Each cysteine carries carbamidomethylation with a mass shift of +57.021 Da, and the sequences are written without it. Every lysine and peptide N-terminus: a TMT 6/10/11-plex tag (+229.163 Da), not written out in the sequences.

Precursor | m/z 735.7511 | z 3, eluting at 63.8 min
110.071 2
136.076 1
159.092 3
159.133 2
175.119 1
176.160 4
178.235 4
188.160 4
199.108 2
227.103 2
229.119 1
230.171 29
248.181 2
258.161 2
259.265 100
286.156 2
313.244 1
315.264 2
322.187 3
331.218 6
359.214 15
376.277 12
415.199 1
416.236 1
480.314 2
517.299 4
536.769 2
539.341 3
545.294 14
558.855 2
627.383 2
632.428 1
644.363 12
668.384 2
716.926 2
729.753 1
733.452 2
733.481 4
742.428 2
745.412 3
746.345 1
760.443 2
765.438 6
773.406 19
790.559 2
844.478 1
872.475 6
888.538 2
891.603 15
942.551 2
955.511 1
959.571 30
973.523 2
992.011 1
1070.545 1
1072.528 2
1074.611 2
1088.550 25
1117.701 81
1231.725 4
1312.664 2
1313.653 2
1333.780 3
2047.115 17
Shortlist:
1. EWVEVTDPETGKK	secure
Monoisotopic mass: 2204.2297 Da | Explained intensity: 55% | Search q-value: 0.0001 | Protein match: Leucine--tRNA ligase (leuS, P36430) | Position in protein: 470-482 | Organism: Bacillus subtilis | Neutral mass: 2204.231 Da
Annotated peaks:
ion	m/z
imm W	159.09
internal-PE-CO	199.11
internal-PE	227.10
internal-VE	229.12
tag ion	230.17
internal-WV-CO	258.16
internal-WV	286.16
a1	331.22
b1	359.21
y1	376.28
internal-WVE	415.20
a2	517.30
b2	545.29
b3	644.36
y9 2+	716.93
p-H2O 3+	729.75
internal-PETGK	742.43
a4	745.41
b4	773.41
y3	790.56
a5	844.48
b5	872.48
y4	891.60
b6-H2O	955.51
b6	973.52
b7-H2O	1070.55
b7	1088.55
y6	1117.70
y8	1333.78

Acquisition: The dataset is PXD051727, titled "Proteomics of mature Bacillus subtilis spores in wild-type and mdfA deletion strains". The analysed material came from Bacillus subtilis PY79. Experimental condition: strain: PY79; material: mature spores; extract: high pH reversed-phase peptide fraction; fraction: 3. Enzymatic digestion was performed using trypsin. Instrument for these spectra: Orbitrap Fusion.